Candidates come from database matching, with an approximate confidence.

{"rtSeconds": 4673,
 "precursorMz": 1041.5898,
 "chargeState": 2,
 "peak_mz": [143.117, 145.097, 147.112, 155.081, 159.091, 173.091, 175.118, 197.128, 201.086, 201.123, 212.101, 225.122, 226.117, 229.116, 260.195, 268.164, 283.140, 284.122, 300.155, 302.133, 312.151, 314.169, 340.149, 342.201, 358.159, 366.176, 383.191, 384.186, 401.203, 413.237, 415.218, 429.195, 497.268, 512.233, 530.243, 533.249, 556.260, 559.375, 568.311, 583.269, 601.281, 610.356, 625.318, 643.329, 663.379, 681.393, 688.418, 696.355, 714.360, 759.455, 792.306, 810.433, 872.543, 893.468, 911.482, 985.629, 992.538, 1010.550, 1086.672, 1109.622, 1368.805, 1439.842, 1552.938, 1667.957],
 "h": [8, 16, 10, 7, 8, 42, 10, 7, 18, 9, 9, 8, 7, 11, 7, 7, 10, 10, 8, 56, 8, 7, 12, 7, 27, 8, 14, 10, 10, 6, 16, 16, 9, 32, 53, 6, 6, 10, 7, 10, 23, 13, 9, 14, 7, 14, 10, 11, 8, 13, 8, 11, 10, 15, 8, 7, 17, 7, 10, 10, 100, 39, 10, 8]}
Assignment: TAELDIAPNATLLAETVVLK
Est. probability: 0.99
Mods: none
Formula: C93H160N22O31
Calculated monoisotopic mass: 2081.1620 Da
Intensity explained: 74%
Backbone bonds with an ion: 14 of 19
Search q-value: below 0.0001
Species: Phaeodactylum tricornutum
Neutral mass: 2081.165 Da
Residues whose order the peaks leave open: T1-A2, P8-A10, T16-V18
Peaks accounted for: 145.10 a2; 147.11 y1; 155.08 b2-18; 173.09 b2; 201.09 AE internal; 201.12 TV internal; 212.10 PN internal; 229.12 LD internal; 260.20 y2; 283.14 APN internal; 284.12 b3-18; 300.16 DIA internal; 302.13 b3; 314.17 AEL internal; 340.15 ELD-18 internal; 342.20 LDI internal; 358.16 ELD internal; 384.19 PNAT internal; 401.20 AETV internal; 413.24 LDIA internal; 415.22 b4; 429.20 AELD internal; 497.27 PNATL internal; 512.23 b5-18; 530.24 b5; 559.38 y5; 610.36 PNATLL internal; 625.32 b6-18; 643.33 b6; 688.42 y6; 696.36 b7-18; 714.36 b7; 759.46 y7; 872.54 y8; 985.63 y9; 1086.67 y10; 1368.81 y13; 1439.84 y14; 1552.94 y15; 1667.96 y16

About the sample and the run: Sample species: Phaeodactylum tricornutum. Recorded for this sample: material: cells. The protease here was trypsin. MS instrument: Q Exactive Plus.